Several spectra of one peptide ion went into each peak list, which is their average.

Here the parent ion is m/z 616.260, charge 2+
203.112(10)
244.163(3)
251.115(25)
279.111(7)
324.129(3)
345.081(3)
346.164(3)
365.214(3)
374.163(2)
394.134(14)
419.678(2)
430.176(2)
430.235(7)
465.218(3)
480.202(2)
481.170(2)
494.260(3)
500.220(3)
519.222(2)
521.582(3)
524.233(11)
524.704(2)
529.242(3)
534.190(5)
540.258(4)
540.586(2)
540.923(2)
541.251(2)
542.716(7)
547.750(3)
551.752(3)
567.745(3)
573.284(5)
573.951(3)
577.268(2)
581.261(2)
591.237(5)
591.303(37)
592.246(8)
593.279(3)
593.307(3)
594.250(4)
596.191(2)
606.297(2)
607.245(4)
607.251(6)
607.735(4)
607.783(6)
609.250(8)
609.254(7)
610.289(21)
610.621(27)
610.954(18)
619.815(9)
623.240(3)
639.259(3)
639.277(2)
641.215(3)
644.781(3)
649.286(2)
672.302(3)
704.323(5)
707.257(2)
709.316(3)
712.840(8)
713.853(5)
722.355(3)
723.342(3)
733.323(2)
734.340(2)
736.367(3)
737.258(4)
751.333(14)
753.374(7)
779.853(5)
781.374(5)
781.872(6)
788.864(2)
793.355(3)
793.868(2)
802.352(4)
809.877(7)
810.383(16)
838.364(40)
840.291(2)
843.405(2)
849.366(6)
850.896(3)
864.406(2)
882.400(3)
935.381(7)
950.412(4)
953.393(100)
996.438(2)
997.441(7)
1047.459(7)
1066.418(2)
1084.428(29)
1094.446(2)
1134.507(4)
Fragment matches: 251.115 is a2, 279.111 is b2, 365.214 is y3, 374.163 is int(PEF), 394.134 is b3, 419.678 is y7^2+, 481.170 is b4, 494.260 is y4, 534.190 is int(C[Carbamidomethyl]PEF), 542.716 is y9^2+, 573.284 is y5-18, 591.303 is y5, 607.251 is prec-18^2+, 607.735 is prec-17^2+, 733.323 is y6-18, 751.333 is y6, 838.364 is y7, 935.381 is y8-18, 953.393 is y8, 1066.418 is y9-18, 1084.428 is y9
ID: FMDSC[Carbamidomethyl]PEFAK, 0.99
PTMs: carbamidomethylation on C5
Share of listed intensity explained: 46%
Protein match: Cell division control protein 2 homolog (CDC2, P23111)
Organism: Zea mays
Order not shown by the fragments: F8-K10

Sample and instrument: The sample originates from Zea mays. Ions fragmented via CID.